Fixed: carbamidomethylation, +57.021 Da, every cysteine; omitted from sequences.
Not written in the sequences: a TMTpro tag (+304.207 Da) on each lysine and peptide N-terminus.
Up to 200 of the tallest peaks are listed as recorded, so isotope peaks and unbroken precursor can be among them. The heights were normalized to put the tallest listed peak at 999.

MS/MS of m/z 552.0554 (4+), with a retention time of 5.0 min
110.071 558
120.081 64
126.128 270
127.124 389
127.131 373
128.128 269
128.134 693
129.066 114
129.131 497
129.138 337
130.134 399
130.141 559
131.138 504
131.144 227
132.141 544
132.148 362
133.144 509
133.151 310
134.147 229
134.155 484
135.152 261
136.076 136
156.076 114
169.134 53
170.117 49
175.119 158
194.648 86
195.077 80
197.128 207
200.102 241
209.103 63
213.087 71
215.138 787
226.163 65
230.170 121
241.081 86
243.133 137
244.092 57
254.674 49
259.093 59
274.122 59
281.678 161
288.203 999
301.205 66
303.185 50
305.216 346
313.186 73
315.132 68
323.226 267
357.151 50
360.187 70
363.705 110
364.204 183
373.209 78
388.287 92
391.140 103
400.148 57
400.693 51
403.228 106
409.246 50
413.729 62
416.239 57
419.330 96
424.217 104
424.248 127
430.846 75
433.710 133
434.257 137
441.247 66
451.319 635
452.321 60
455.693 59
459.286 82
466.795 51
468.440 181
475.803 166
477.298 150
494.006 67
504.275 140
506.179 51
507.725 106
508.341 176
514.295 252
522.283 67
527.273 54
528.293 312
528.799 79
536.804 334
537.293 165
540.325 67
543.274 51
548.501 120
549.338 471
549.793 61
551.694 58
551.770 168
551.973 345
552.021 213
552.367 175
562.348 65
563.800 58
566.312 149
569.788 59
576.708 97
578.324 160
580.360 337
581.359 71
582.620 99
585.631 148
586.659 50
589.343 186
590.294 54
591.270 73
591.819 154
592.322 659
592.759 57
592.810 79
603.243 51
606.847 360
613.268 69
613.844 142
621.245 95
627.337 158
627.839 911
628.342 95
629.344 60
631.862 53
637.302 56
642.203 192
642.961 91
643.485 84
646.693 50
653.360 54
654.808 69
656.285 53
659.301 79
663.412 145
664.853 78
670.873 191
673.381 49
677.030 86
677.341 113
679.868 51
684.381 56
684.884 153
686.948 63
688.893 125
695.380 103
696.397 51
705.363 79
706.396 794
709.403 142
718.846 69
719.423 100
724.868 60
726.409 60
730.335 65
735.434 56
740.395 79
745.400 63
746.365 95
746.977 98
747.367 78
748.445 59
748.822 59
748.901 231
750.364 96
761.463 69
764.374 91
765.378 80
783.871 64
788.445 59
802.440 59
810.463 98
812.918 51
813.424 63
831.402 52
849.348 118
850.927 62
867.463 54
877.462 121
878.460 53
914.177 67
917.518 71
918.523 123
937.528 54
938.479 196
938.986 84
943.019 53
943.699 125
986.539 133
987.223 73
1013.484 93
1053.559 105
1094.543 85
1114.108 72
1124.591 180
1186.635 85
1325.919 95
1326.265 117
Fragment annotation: 451.319 [y1]; 226.163 [y1^2+]; 580.360 [y2]; 709.403 [y3]; 679.868 [y9^2+]; 477.298 [b2]; 719.423 [b4]; 918.523 [b6]; 528.293 [b7^2+]; 592.322 [b8^2+]; 627.839 [b9^2+]; 684.381 [b10^2+]; 748.901 [b11^2+]; 813.424 [b12^2+]; 562.348 [y2-H2O]; 281.678 [y2-H2O^2+]; 459.286 [b2-H2O]; 740.395 [b11-NH3^2+]; 313.186 [int. QAL]; 110.071 [imm. H]; 305.216 [tag ion]; 126.128 [tag reporter]; 127.124 [tag reporter]; 127.131 [tag reporter]; 128.128 [tag reporter]; 128.134 [tag reporter]; 129.131 [tag reporter]; 129.138 [tag reporter]; 130.134 [tag reporter]; 130.141 [tag reporter]; 131.138 [tag reporter]; 131.144 [tag reporter]; 132.141 [tag reporter]; 132.148 [tag reporter]; 133.144 [tag reporter]; 133.151 [tag reporter]; 134.147 [tag reporter]; 134.155 [tag reporter]; 135.152 [tag reporter]; 452.321 [y1 M+1]; 528.799 [b7^2+ M+1]; 581.359 [y2 M+1]; 628.342 [b9^2+ M+1]
Likeliest peptide: ATLEQAHQALEEEK (confidence 99%)
Chemical formula: C83[13C]14H159N21[15N]4O32 | Calculated monoisotopic mass: 2204.1934 Da | Error: -0.4 ppm | Intensity explained: 41% | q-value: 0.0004 | Protein match: Guanylate cyclase soluble subunit alpha-1 (GUCY1A1, Q02108) | Residues: 434-447 | Protein's organism: Homo sapiens | Order not shown by the fragments: A1-T2, L3-E4

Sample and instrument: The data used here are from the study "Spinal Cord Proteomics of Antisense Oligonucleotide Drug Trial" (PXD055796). The sample was taken from Homo sapiens. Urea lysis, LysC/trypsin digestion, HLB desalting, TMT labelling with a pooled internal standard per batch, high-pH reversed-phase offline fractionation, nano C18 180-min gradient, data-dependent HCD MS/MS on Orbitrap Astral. Conditions of this sample: run type: fraction series; material: spinal cord tissue; extract: high-pH reversed-phase peptide fraction; fraction: 55. Enzyme used for proteolysis: trypsin. Run on Orbitrap Astral, fragmented with HCD.